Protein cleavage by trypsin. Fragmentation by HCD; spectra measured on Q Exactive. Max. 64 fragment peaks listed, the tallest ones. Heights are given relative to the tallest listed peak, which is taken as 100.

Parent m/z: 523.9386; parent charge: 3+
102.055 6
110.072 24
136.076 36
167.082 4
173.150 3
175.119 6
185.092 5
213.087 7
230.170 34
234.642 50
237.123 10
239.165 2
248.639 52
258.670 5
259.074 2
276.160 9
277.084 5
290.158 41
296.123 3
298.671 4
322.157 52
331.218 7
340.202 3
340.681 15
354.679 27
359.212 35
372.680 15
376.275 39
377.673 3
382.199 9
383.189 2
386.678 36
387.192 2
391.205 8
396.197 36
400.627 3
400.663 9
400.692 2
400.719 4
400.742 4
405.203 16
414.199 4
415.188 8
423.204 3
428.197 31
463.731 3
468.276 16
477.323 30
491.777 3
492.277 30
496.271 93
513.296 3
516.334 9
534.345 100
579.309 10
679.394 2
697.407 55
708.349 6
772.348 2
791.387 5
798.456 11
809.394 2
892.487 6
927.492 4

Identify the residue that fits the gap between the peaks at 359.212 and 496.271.
The separation is 137.059, consistent with histidine (H) at residue mass 137.059.

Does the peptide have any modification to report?
Yes: a TMT 6/10/11-plex tag on the N-terminus, oxidation on M3 and a TMT 6/10/11-plex tag on K9.

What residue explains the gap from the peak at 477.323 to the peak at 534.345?
For a gap of 57.022, the match is glycine (G), with residue mass 57.021.

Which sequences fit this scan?
[+229.1629]-EHM[+15.9949]ETYGTK[+229.1629]
Match probability: 0.99
Alternative assignments: none in contention

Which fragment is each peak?
imm(E) 102.055 | imm(H) 110.072 | imm(Y) 136.076 | tag ion 230.170 | y2 2+ 239.165 | b2 2+ 248.639 | y3-H2O 2+ 258.670 | internal-M[+15.9949]E-H2O 259.074 | internal-M[+15.9949]E 277.084 | b3 2+ 322.157 | a1 331.218 | y4-H2O 2+ 340.202 | b1 359.212 | y1 376.275 | b4-H2O 2+ 377.673 | b4 2+ 386.678 | b5-H2O 2+ 428.197 | a2 468.276 | y2 477.323 | b2 496.271 | y3-H2O 516.334 | y3 534.345 | b3-CH4SO 579.309 | y4-H2O 679.394 | y4 697.407 | b4-CH4SO 708.349 | b4 772.348 | y5 798.456 | b5-CH4SO 809.394 | y6 927.492

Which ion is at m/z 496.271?
m/z 496.271 is identified as b2, representing the first 2 residues (EH), charge 1+.

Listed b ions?
b1, b2, b3 and b4.

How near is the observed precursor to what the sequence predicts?
Calc. m/z 523.9376, error +1.9 ppm.